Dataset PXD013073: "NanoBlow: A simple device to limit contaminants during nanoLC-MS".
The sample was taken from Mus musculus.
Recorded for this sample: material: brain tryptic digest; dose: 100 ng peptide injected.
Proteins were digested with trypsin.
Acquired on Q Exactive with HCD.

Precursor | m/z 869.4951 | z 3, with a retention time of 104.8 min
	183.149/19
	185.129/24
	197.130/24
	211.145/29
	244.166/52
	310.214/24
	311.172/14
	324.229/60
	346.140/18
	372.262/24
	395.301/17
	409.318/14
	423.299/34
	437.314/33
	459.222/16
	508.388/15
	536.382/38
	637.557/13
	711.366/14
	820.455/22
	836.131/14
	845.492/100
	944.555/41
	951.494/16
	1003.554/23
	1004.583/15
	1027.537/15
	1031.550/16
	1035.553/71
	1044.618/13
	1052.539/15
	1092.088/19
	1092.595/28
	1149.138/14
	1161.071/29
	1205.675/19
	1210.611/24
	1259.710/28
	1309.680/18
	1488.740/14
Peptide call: VPLLLPNVSALESQIEM(+15.99)GNIVKPK at M+1
Probability correct: 70%
Also possible: VPLLLPN(+0.98)VSALESQIEM(+15.99)GNIVKPK (prob. 10%); none of these (prob. 20%)
Deamidation and a 13C precursor both add about 1 Da.
Measured neutral mass: 2605.463 Da (M+1 peak)
Identified fragments for the leading candidate: 197.13 b2 | 244.17 y2 | 310.21 b3 | 311.17 internal PNV | 324.23 internal PLL | 372.26 y3 | 395.30 a4 | 423.30 b4 | 437.31 internal PLLL | 508.39 a5 | 536.38 b5 | 1003.55 y19-CH4SO 2+ | 1031.55 y9 | 1035.55 y19 2+ | 1092.09 y20 2+ | 1092.60 y20 2+ isotope